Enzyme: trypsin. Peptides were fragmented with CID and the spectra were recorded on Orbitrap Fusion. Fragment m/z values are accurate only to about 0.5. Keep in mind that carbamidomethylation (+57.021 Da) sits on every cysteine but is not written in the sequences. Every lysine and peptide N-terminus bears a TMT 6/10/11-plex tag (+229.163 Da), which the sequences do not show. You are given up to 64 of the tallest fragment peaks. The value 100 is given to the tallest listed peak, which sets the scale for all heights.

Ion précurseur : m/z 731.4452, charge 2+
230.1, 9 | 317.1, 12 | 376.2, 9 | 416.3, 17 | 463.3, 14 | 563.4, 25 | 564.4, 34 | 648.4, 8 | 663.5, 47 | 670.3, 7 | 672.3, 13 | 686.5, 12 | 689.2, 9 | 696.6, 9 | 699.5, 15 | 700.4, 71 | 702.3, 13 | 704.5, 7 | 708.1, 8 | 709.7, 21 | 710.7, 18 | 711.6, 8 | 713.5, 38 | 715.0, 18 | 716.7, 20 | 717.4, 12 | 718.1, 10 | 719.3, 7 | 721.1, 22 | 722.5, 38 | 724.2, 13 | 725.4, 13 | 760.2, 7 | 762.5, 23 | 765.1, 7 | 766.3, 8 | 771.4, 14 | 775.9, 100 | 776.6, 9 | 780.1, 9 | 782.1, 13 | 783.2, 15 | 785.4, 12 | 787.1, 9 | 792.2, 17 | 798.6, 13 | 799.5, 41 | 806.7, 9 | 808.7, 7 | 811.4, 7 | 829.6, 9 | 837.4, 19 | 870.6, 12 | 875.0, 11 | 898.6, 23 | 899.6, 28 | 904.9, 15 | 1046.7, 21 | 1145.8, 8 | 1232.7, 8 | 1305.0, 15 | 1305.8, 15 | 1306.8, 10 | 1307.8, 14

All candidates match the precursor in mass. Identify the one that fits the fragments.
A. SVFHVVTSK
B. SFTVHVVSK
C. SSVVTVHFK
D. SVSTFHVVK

The answer is A.

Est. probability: 0.99
Assigned peaks:
- 376.2: y1
- 463.3: y2
- 564.4: y3
- 663.5: y4
- 762.5: y5
- 899.6: y6
- 1046.7: y7
- 1145.8: y8
- 317.1: b1
- 416.3: b2
- 563.4: b3
- 700.4: b4
- 799.5: b5
- 898.6: b6
- 722.5: p-H2O++